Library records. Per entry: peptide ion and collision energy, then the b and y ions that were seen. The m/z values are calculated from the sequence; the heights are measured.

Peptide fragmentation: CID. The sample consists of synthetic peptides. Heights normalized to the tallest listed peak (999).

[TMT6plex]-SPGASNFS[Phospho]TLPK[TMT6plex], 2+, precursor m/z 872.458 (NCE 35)
<peaks>
  317.202/161 <b1>
  376.276/505 <y1>
  414.255/43 <b2>
  471.276/129 <b3>
  473.328/999 <y2>
  501.267/11 <y6^2>
  542.314/97 <b4>
  558.289/43 <y7^2>
  586.413/118 <y3>
  601.805/64 <y8^2>
  629.346/43 <b5>
  637.323/64 <y9^2>
  665.834/140 <y10^2>
  687.460/279 <y4>
  714.360/150 <y11^2>
  743.389/172 <b6>
  854.459/923 <y5>
  890.457/107 <b7>
  1001.527/43 <y6>
  1057.455/54 <b8>
  1115.570/54 <y7>
  1202.602/32 <y8>
  1271.587/258 <b10>
  1273.639/43 <y9>
  1330.661/140 <y10>
  1368.640/150 <b11>
  1427.713/172 <y11>
</peaks>

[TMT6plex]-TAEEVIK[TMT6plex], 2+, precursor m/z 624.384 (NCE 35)
<peaks>
  331.218/389 <b1>
  359.239/53 <y4^2>
  376.276/999 <y1>
  402.255/273 <b2>
  459.279/11 <y6^2>
  489.360/747 <y2>
  531.298/704 <b3>
  588.428/757 <y3>
  660.340/831 <b4>
  717.471/725 <y4>
  759.409/946 <b5>
  846.513/442 <y5>
  872.493/704 <b6>
  917.551/620 <y6>
</peaks>

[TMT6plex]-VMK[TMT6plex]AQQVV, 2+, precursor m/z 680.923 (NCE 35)
<peaks>
  329.239/40 <b1>
  345.213/10 <y3>
  444.791/30 <b4^2>
  460.279/30 <b2>
  508.820/140 <b5^2>
  516.807/20 <y7^2>
  572.849/839 <b6^2>
  622.383/999 <b7^2>
  817.537/30 <b3>
  888.574/30 <b4>
  901.567/30 <y6>
  1016.633/40 <b5>
  1032.607/80 <y7>
</peaks>

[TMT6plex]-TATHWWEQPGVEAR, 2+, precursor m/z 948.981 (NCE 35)
<peaks>
  331.218/110 <b1>
  375.199/50 <y3>
  402.255/210 <b2>
  474.267/20 <y4>
  503.303/340 <b3>
  531.289/70 <y5>
  571.285/40 <b7^2>
  628.341/779 <y6>
  629.304/140 <y10^2>
  635.314/110 <b8^2>
  640.362/559 <b4>
  683.841/20 <b9^2>
  697.834/50 <y11^2>
  712.351/50 <b10^2>
  748.357/30 <y12^2>
  756.400/539 <y7>
  761.886/60 <b11^2>
  783.876/90 <y13^2>
  826.441/589 <b5>
  861.925/60 <b13^2>
  885.442/539 <y8>
  1012.520/340 <b6>
  1071.522/999 <y9>
  1141.563/809 <b7>
  1257.601/919 <y10>
  1269.621/799 <b8>
  1366.674/20 <b9>
  1394.660/480 <y11>
  1423.696/20 <b10>
  1495.708/240 <y12>
  1522.764/80 <b11>
  1566.745/180 <y13>
  1651.807/230 <b12>
  1722.844/130 <b13>
</peaks>

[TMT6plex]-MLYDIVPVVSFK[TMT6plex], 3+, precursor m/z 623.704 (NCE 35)
<peaks>
  355.226/20 <y4^2>
  376.276/300 <y1>
  453.287/999 <y6^2>
  502.821/30 <y7^2>
  523.344/270 <y2>
  559.363/20 <y8^2>
  610.376/320 <y3>
  709.445/140 <y4>
  752.385/50 <b4>
  808.513/10 <y5>
  865.469/150 <b5>
  905.566/190 <y6>
  964.538/609 <b6>
  1004.634/40 <y7>
  1160.659/30 <b8>
</peaks>

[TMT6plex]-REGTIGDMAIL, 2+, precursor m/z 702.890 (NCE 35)
<peaks>
  245.186/10 <y2>
  386.271/10 <b1>
  422.248/10 <b6^2>
  479.761/709 <b7^2>
  515.314/20 <b2>
  545.282/180 <b8^2>
  562.291/10 <y5>
  572.335/80 <b3>
  580.800/529 <b9^2>
  637.342/999 <b10^2>
  673.383/10 <b4>
  786.467/10 <b5>
  958.516/40 <b7>
  1089.556/20 <b8>
  1160.593/90 <b9>
</peaks>

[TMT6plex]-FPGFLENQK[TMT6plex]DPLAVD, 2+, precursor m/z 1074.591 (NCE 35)
<peaks>
  377.239/130 <b1>
  474.291/10 <b2>
  514.287/30 <y5>
  531.313/20 <b3>
  678.381/50 <b4>
  679.362/20 <y10^2>
  760.437/90 <b9^2>
  791.465/40 <b5>
  809.438/60 <y12^2>
  817.951/999 <b10^2>
  866.477/30 <b11^2>
  886.475/90 <y14^2>
  920.508/80 <b6>
  923.019/220 <b12^2>
  958.538/629 <b13^2>
  986.572/50 <y7>
  1008.072/370 <b14^2>
  1034.551/50 <b7>
  1114.631/10 <y8>
  1162.609/40 <b8>
  1228.673/60 <y9>
  1357.716/30 <y10>
  1470.800/30 <y11>
  1519.867/10 <b9>
  1617.869/10 <y12>
  1634.894/100 <b10>
  1771.943/130 <y14>
</peaks>

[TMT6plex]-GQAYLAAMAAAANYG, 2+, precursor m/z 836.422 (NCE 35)
<peaks>
  424.183/222 <y4>
  486.287/111 <b3>
  495.220/111 <y5>
  566.257/222 <y6>
  637.294/222 <y7>
  649.351/555 <b4>
  762.435/999 <b5>
  768.334/333 <y8>
  904.509/333 <b7>
  1035.549/555 <b8>
  1106.587/444 <b9>
  1177.624/444 <b10>
  1248.661/333 <b11>
  1319.698/222 <b12>
</peaks>

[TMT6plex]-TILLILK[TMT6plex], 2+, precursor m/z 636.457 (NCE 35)
<peaks>
  331.218/357 <b1>
  376.276/928 <y1>
  444.302/500 <b2>
  489.360/856 <y2>
  557.386/999 <b3>
  602.444/856 <y3>
  670.470/928 <b4>
  715.528/714 <y4>
  783.554/714 <b5>
  828.612/714 <y5>
  896.638/428 <b6>
  941.696/357 <y6>
</peaks>